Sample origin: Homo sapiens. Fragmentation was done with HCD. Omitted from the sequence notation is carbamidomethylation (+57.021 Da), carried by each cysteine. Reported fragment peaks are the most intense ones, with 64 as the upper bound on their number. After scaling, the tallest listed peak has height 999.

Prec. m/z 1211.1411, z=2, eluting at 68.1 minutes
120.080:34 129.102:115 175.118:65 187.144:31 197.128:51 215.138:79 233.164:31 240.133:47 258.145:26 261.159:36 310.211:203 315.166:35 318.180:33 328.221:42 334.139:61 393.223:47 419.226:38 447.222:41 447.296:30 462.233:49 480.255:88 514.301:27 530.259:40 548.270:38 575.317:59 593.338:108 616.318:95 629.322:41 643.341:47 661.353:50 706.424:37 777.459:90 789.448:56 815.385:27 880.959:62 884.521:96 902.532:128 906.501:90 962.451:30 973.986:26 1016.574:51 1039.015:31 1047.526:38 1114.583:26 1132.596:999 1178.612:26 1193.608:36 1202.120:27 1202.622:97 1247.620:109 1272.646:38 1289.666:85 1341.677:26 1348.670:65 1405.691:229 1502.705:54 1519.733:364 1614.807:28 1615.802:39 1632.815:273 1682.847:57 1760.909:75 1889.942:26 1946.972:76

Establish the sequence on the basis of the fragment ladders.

Taking the precursor at m/z 1211.1411 with its charge of 2+, we get a neutral mass of 2420.268 Da.

Start at 19.018 (water plus a proton) and follow the y series from the C-terminus:
y1 175.118: +156.100 = R
y3 393.223: +218.105 = a gap that could be A + F
y4 480.255: +87.032 = S
y5 593.338: +113.083 = L/I
y6 706.424: +113.086 = L/I
y7 777.459: +71.035 = A
y8 906.501: +129.042 = E
y10 1132.596: +226.095 = a gap that could be E + P
y11 1247.620: +115.024 = D
y12 1348.670: +101.050 = T
y13 1405.691: +57.021 = G
y14 1519.733: +114.042 = N
y15 1632.815: +113.082 = L/I
y16 1760.909: +128.094 = K
y17 1889.942: +129.033 = E
y18 1946.972: +57.030 = G
From: last y ion; to: whole peptide (MH+); difference: 474.30 = a gap of unknown composition

From a start of one proton (1.007), the b ions read from the N-terminal end:
b2 215.138: +214.131 = a gap that could be L/I + T
b3 328.221: +113.083 = L/I
b 661.353: +333.132 = a gap that could be F + W, or M(+15.99) + W
b 789.448: +128.095 = K
b 902.532: +113.084 = L/I
b 1016.574: +114.042 = N
b 1289.666: +273.092 = a gap that could be S + W

b 328.221 plus y 1946.972 differs from the neutral mass plus two protons by 147.09 = F

These singly charged ions give only part of the sequence: <214.131>LFGEKLNGTD<226.095>EALLS<218.105>R. Leu and Ile weigh the same, so both are written L.

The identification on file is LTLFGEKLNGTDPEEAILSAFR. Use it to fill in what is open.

- LT: calculated 214.132, observed 214.131
- PE: calculated 226.095, observed 226.095
- AF: calculated 218.106, observed 218.105
Peptide mass: 2420.259 Da (calculated).

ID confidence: confident, 99%
Matched peaks:
y1: 175.118
y3: 393.223
y4: 480.255
y5: 593.338
y6: 706.424
y7: 777.459
y8: 906.501
y10: 1132.596
y11: 1247.620
y12: 1348.670
y13: 1405.691
y14: 1519.733
y15: 1632.815
y16: 1760.909
y16^2: 880.959
y17: 1889.942
y18: 1946.972
y18^2: 973.986
y19^2: 1047.526
b2: 215.138
b3: 328.221
b6: 661.353
b7: 789.448
b8: 902.532
b9: 1016.574
b12: 1289.666
y10-18: 1114.583
y14-17: 1502.705
y15-18: 1614.807
y15-17: 1615.802
y19-17^2: 1039.015
b2-18: 197.128
b3-18: 310.211
b5-18: 514.301
b6-18: 643.341
b8-18: 884.521
b12-17: 1272.646
a2: 187.144
p-18^2: 1202.120
p-17^2: 1202.622
internal LF-28: 233.164
internal EK-18: 240.133
internal EK: 258.145
internal LF: 261.159
internal GEK: 315.166
internal LFG: 318.180
internal FGE: 334.139
internal TLFG: 419.226
internal LFGE: 447.222
internal FGEK: 462.233
imm(F): 120.080